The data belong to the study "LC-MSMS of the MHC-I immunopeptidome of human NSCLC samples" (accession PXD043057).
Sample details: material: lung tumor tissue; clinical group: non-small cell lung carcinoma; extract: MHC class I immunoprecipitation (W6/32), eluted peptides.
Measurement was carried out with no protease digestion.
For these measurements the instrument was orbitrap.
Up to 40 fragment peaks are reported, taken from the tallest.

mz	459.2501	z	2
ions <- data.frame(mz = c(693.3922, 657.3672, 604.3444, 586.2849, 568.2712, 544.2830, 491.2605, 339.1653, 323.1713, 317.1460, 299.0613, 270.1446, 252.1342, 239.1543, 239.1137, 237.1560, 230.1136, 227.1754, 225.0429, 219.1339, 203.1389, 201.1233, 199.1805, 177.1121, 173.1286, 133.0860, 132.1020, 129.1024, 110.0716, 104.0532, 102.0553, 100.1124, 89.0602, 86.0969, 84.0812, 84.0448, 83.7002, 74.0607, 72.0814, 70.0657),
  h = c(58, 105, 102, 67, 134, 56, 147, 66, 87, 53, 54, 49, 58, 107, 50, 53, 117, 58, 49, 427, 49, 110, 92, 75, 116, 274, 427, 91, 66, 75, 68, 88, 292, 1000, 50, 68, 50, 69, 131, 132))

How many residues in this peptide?
9 residues in total.

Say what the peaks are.
- P immonium, 70.0657
- a1, 74.0607
- Q-NH3 immonium, 84.0448
- L/I immonium, 86.0969
- y1, 132.1020
- y2-H2O, 201.1233
- y2, 219.1339
- b2, 230.1136
- int(PAT-H2O), 252.1342
- int(PAT), 270.1446
- b3, 317.1460
- b6-H2O, 568.2712
- b6, 586.2849

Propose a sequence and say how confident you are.
TQSPATLSL, confident, 99%

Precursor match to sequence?
Theory gives m/z 459.2506; the error is then -1.0 ppm.

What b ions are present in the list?
b2, b3 and b6.

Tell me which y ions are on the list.
y1 and y2.

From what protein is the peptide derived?
Immunoglobulin kappa variable 3D-7 (IGKV3D-7, A0A0C4DH55), residues 28 to 36; number of other genes with the same peptide: 3.